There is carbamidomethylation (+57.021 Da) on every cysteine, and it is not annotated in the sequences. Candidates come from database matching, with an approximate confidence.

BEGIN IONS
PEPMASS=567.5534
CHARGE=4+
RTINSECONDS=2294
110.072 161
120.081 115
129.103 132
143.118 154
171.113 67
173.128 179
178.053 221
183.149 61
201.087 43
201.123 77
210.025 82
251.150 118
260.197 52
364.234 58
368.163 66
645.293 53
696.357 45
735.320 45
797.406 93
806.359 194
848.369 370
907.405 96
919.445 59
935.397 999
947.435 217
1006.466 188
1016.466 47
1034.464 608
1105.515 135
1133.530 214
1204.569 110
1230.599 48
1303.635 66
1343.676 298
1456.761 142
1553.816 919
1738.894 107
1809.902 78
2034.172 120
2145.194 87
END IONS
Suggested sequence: TVGSLAGQPLQERAQAWGERL
How sure: fairly confident
Modified residues: none
Formula: C98H159N31O31
Theoretical neutral mass: 2266.1818 Da
Mass error: +1.2 ppm
Bonds covered: 5 of 20
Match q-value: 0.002
Observed mass: 2266.184 Da
Stretches of unproven order: T1-V2, G3-A6, G7-Q8, Q11-L21
Fragment matches:
173.128 a(2)
201.123 b(2)
1343.676 y(11)
1456.761 y(12)
1553.816 y(13)
1738.894 y(15)

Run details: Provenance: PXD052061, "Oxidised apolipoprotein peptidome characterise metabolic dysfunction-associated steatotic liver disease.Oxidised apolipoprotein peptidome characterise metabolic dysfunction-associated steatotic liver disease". Source organism: Homo sapiens. Experimental condition: material: serum. The analysis was done without digesting the sample with a protease. Instrument = Q Exactive.